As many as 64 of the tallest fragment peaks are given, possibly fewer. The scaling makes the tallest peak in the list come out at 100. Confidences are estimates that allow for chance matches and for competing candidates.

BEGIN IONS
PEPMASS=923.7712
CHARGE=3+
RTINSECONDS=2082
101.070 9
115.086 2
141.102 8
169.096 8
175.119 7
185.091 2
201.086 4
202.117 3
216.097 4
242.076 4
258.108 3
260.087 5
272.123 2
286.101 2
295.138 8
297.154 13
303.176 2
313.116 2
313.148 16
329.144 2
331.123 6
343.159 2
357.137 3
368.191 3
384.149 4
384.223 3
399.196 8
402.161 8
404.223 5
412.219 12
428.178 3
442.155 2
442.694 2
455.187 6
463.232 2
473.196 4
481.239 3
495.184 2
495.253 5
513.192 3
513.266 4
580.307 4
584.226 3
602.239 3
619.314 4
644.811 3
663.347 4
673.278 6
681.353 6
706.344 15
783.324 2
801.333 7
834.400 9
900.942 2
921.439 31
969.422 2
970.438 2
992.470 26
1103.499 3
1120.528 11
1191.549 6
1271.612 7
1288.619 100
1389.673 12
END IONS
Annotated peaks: 175.119 y1 | 303.176 y2 | 404.223 y3 | 619.314 y5 | 706.344 y6 | 834.400 y7 | 921.439 y8 | 992.470 y9 | 1120.528 y10 | 1288.619 y12 | 644.811 y12^2+ | 1389.673 y13 | 900.942 y17^2+ | 260.087 b3 | 331.123 b4 | 402.161 b5 | 473.196 b6 | 602.239 b7 | 673.278 b8 | 801.333 b9 | 969.422 b11 | 1103.499 y10-NH3 | 242.076 b3-H2O | 313.116 b4-H2O | 384.149 b5-H2O | 455.187 b6-H2O | 584.226 b7-H2O | 783.324 b9-H2O | 141.102 internal PA-CO | 169.096 internal PA | 185.091 internal PS | 201.086 internal AE | 216.097 internal SQ | 258.108 internal DAA | 272.123 internal AAE | 295.138 internal PSQ-H2O | 297.154 internal AQP | 313.148 internal PSQ | 329.144 internal EAQ | 343.159 internal AAAE | 368.191 internal AQPA | 412.219 internal PSQV | 481.239 internal PAPSQ | 513.266 internal PSQVT | 580.307 internal PAPSQV | 101.070 immonium Q
Putative peptide: GSDAAAEAQPAPSQVTPAQASQSNTTQR (prob. 99%)
Modifications: none | Molecular formula: C111H181N37O46 | Theoretical neutral mass: 2768.2961 Da | Error: -1.6 ppm | Bonds covered: 19 of 27 | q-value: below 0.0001

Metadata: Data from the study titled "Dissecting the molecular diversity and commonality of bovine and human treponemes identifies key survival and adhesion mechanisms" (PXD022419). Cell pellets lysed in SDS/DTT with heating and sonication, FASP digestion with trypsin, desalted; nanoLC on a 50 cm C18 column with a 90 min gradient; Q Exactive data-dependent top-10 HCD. The sample: material: cell pellet. The peptides result from digestion with trypsin. Spectra from Q Exactive.